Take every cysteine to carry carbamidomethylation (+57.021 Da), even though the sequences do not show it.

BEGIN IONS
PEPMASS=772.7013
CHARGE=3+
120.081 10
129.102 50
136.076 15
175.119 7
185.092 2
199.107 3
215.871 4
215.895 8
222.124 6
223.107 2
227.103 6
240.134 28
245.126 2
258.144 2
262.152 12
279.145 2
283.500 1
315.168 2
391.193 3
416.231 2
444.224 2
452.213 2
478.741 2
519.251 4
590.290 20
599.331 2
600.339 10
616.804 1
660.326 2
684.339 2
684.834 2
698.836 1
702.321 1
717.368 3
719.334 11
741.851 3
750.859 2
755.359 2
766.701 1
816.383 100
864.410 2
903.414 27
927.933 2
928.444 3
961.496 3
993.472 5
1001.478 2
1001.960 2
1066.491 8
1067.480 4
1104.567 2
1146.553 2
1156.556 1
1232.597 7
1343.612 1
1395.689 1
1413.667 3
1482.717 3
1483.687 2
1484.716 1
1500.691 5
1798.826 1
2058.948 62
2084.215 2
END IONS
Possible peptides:
* EKGFQIRDFEYSPEAQESR (confidence 0.99)
PTMs: none | Formula: C101H150N28O35 | Monoisotopic mass: 2315.0818 Da | Precursor error: +0.1 ppm | Measured neutral mass: 2315.082 Da | Residues whose order the peaks leave open: E1-K2, I6-E10, E14-A15
Peak assignments:
120.081,imm(F)
136.076,imm(Y)
175.119,y1
185.092,internal SP
199.107,internal PE-CO
223.107,b4-NH3++
227.103,internal PE
240.134,b2-H2O
245.126,y2-NH3
258.144,b2
262.152,y2
315.168,b3
391.193,y3
444.224,b4-H2O
452.213,y8++
519.251,y4
590.290,b5
616.804,b10-H2O++
698.836,b11-NH3++
719.334,y6
741.851,b12-H2O++
750.859,b12++
766.701,prec-H2O+++
816.383,y7
903.414,y8
927.933,y15++
1001.478,y16++
1066.491,y9
1232.597,b10-H2O
1395.689,b11-H2O
1413.667,b11
1482.717,b12-H2O
1483.687,b12-NH3
1500.691,b12
2058.948,y17

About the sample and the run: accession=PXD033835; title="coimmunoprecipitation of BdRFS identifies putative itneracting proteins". Derived from Brachypodium distachyon. Sample details: material: leaf; health: healthy; extract: co-immunoprecipitation eluate, in-gel trypsin digest. The digesting enzyme was trypsin. The data come from Q Exactive HF. Fragments with a clear isotope pattern were recalculated as singly charged ions.